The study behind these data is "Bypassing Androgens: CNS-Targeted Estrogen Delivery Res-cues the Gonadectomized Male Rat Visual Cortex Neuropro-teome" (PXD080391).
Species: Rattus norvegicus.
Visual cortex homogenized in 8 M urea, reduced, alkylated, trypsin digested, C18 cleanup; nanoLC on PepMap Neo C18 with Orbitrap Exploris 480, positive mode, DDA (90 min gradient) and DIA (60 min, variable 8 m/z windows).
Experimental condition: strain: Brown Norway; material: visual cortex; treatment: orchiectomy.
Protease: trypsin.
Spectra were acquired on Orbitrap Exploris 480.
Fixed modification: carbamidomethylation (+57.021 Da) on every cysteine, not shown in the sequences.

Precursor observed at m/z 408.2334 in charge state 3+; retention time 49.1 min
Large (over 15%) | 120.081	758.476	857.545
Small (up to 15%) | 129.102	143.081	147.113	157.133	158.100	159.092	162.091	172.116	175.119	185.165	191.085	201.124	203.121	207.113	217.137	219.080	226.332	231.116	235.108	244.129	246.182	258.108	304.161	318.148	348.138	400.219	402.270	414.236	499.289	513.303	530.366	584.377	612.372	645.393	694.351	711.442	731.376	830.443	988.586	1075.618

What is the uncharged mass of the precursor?
1221.678 Da, obtained as 3 × (m/z − 1.00728).

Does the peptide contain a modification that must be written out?
No, none.

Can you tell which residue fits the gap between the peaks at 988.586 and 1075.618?
The spacing comes out at 87.032. That corresponds to serine (S), residue mass 87.032.

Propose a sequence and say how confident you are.
FSMVIDKGVVK - 99%

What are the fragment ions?
120.081 is imm(F); 129.102 is y1-H2O; 147.113 is y1; 191.085 is int(SM-CO); 203.121 is int(MV-CO); 207.113 is a2; 219.080 is int(SM); 231.116 is int(MV); 235.108 is b2; 244.129 is int(DK); 246.182 is y2; 318.148 is int(SMV); 348.138 is b3-H2O; 400.219 is int(DKGV); 402.270 is y4; 414.236 is int(IDKG); 530.366 is y5; 645.393 is y6; 758.476 is y7; 857.545 is y8; 988.586 is y9; 1075.618 is y10

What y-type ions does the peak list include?
y1, y2, y4, y5, y6, y7, y8, y9 and y10.